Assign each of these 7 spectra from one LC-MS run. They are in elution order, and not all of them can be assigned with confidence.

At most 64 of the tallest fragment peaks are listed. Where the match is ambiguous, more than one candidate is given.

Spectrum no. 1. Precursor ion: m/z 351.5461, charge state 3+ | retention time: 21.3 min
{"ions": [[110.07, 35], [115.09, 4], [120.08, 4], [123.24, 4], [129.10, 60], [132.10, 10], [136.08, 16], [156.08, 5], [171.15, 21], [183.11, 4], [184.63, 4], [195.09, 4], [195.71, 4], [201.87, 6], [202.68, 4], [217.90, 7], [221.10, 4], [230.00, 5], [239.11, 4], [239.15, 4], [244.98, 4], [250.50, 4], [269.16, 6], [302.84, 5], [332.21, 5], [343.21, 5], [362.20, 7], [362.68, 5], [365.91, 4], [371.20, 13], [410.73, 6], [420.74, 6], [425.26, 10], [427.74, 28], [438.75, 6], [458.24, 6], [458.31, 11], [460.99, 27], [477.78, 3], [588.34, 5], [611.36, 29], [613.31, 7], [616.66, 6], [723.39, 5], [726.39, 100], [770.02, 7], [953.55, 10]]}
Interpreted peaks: immonium H 110.07, y1 132.10, a2 171.15, y2 269.16, SVR internal 343.21, y3 425.26, y7^2 427.74, DSVR internal 458.24, y5 611.36, y6 726.39, y8 953.55
Plausible peptides:
- VVKDSVRHL	99%
Precursor error: +2.5 ppm | Intensity explained: 48% | Cleavages seen: 7 of 8 | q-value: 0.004 | Organism: Homo sapiens | Order not fixed by the main ion series: S5-V6

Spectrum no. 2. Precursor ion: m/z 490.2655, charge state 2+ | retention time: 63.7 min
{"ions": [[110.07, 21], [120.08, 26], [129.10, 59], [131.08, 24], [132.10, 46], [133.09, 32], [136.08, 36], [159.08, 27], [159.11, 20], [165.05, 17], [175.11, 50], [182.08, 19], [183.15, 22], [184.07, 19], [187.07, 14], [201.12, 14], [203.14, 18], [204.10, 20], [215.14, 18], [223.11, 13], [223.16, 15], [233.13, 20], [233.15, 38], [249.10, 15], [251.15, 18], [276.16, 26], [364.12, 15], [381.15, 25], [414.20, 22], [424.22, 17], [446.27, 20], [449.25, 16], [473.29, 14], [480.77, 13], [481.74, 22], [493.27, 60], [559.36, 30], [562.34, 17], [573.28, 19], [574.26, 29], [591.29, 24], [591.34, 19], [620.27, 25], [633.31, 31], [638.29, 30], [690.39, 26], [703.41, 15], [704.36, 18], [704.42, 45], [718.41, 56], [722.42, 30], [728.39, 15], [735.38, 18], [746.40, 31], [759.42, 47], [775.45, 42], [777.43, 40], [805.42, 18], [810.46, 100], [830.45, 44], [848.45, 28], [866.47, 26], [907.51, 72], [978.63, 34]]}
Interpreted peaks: immonium H 110.07, y2 175.11, b2-NH3 249.10, y3 276.16, b3-NH3 364.12, b3 381.15, b5-H2O 573.28, b5-NH3 574.26, b5 591.29, a7 777.43, b7 805.42
Plausible peptides:
- QHDPLLTGV	80%

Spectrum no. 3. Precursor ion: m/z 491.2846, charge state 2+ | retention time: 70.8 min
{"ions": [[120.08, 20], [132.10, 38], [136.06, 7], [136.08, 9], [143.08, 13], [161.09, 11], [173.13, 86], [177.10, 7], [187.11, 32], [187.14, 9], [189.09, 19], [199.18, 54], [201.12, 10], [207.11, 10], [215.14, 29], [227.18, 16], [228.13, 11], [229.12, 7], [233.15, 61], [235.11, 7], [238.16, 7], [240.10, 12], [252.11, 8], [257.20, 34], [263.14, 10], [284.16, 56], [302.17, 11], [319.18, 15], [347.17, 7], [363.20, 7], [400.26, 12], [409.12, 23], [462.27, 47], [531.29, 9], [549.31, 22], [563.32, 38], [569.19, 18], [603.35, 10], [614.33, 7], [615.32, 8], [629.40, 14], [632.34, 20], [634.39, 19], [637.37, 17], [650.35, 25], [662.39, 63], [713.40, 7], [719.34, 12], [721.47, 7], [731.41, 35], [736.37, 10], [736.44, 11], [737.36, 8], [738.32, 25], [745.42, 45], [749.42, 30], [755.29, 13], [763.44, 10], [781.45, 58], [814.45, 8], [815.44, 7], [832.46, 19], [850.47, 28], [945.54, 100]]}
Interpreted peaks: y1 132.10, immonium Y 136.08, a2 173.13, b2 201.12, y2-H2O 215.14, y2 233.15, y3-H2O 302.17, KAY internal 363.20, b4 400.26, KAYV internal 462.27, b5 563.32, a6 634.39, b6 662.39, b7-H2O 731.41, b7 749.42, y7-H2O 763.44, y7 781.45, b8-H2O 832.46, b8 850.47
Plausible peptides:
- SIKAYVSTL	98%
Precursor error: +0.4 ppm | Intensity explained: 43% | Cleavages seen: 6 of 8 | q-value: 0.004 | Organism: Homo sapiens | Order not fixed by the main ion series: S1-I2, K3-A4

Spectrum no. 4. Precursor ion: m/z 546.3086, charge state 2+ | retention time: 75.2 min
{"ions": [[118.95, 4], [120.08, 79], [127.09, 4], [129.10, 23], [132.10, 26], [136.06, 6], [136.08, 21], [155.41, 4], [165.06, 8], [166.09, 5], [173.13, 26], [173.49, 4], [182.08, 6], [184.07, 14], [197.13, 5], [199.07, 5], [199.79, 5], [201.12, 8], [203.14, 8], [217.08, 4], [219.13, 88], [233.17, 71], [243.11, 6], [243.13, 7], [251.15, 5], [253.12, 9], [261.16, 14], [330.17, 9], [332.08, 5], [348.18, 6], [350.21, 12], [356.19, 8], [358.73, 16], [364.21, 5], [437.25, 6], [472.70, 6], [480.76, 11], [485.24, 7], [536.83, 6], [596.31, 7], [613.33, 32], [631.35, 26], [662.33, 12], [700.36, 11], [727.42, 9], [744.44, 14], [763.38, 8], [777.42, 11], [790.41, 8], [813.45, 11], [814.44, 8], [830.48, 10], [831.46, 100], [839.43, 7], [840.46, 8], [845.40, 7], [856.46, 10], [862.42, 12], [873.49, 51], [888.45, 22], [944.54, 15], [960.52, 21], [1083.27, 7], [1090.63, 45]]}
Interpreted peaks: immonium F 120.08, y1 132.10, y2-H2O 201.12, y2 219.13, a2 233.17, LE internal 243.13, b2 261.16, y3-H2O 330.17, y3 348.18, b6-NH3^2 364.21, b7^2 437.25, b8^2 480.76, b5 631.35, b6-NH3 727.42, b6 744.44, y7-H2O 813.45, y7 831.46, b7-NH3 856.46, b7 873.49, b8 960.52
Plausible peptides:
- LFNKQLESI	70%
- FLKNQLESL	20%
Another sequence also explains some of the peaks.

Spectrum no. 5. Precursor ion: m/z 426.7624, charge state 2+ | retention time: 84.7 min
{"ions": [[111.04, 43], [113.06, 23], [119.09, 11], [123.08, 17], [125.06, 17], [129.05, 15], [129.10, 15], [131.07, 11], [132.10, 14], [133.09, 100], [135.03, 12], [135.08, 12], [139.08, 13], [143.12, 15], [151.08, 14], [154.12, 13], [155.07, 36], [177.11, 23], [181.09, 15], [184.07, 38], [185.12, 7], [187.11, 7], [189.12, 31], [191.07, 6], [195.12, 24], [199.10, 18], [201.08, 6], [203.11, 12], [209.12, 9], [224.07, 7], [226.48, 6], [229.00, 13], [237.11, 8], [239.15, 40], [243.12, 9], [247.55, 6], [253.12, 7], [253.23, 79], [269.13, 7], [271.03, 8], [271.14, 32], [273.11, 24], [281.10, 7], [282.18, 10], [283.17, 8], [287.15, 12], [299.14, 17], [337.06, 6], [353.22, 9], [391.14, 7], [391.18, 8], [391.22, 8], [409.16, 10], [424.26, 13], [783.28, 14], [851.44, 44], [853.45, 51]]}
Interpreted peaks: none made
Plausible peptides: none found

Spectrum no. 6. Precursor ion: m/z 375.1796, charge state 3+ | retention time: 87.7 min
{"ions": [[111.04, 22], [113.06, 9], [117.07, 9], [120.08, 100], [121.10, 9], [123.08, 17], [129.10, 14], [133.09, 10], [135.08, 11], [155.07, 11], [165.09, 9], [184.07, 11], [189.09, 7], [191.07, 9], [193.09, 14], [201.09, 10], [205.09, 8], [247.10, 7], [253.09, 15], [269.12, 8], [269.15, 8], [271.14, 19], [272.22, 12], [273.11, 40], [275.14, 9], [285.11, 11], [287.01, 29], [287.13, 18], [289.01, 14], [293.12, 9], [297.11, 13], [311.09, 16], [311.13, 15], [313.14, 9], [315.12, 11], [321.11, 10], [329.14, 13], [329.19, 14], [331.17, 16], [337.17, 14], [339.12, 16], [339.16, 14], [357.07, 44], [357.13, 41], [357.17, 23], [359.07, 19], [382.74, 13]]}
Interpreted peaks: none made
Plausible peptides: unidentified

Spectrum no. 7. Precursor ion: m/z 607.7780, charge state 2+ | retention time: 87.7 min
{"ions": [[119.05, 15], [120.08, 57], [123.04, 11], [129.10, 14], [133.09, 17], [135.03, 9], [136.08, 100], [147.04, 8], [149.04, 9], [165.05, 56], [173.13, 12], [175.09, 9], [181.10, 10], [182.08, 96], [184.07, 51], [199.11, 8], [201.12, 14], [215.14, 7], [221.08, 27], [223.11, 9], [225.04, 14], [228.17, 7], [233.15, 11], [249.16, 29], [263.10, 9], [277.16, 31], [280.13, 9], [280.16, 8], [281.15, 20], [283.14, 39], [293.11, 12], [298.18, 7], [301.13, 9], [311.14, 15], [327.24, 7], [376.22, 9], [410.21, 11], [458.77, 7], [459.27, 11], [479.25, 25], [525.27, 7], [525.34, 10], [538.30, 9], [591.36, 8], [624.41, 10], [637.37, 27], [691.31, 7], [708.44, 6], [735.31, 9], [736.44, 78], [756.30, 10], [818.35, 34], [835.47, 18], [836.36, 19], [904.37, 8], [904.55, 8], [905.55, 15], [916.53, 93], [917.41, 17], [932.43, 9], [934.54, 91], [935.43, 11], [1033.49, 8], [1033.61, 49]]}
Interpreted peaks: immonium F 120.08, immonium Y 136.08, y2-NH3 263.10, y2 280.13, b2 301.13, b6 735.31, b7-H2O 818.35, b7 836.36, b8-H2O 917.41, b8 935.43
Plausible peptides:
- YHSEAFTVNF	80%

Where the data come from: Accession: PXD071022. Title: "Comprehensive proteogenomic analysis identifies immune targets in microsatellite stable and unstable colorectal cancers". Source species: Homo sapiens. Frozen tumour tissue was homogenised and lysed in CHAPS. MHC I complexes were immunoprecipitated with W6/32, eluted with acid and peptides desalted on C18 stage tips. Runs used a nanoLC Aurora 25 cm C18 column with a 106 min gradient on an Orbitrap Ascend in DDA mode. Conditions of this sample: material: primary tumor tissue (colon); clinical group: colorectal adenocarcinoma; extract: HLA class I peptides (W6/32 immunoprecipitation). The peptides were measured without protease digestion. The data come from Orbitrap Ascend.